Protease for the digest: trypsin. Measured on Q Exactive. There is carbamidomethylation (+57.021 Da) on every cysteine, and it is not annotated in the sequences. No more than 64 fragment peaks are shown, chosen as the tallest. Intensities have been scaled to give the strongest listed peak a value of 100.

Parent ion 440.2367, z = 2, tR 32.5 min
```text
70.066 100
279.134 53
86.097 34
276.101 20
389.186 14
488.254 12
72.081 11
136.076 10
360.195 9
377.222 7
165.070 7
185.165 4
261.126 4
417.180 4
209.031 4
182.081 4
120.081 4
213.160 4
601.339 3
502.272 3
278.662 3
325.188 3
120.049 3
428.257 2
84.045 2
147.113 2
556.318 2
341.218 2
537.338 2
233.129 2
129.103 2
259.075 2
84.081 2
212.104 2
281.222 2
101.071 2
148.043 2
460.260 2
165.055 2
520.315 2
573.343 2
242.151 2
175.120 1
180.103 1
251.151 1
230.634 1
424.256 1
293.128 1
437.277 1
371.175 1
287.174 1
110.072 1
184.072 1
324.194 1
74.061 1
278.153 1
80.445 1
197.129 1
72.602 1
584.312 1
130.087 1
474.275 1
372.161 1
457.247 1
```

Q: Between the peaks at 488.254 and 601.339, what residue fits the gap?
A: Gap: 113.085 | Match: leucine or isoleucine (L/I) | Residue mass: 113.084

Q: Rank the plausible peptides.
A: VLM(+15.99)QLPY
Match confidence: 0.98

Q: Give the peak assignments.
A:
70.066 → imm(P)
279.134 → y2
86.097 → imm(L/I)
276.101 → int. M(+15.99)Q
389.186 → int. LM(+15.99)Q
488.254 → b4
72.081 → imm(V)
136.076 → imm(Y)
360.195 → b3
185.165 → a2
261.126 → int. LM(+15.99)
182.081 → y1
213.160 → b2
601.339 → b5
502.272 → int. LM(+15.99)QL
84.045 → imm(Q-NH3)
537.338 → b5-CH4SO
101.071 → imm(Q)
460.260 → a4
573.343 → a5
242.151 → int. QL
424.256 → b4-CH4SO
584.312 → b5-NH3

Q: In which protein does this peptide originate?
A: Uncharacterized protein (M513_10152, A0A085LVK4), residues 347 to 353; number of other genes with the same peptide: 1.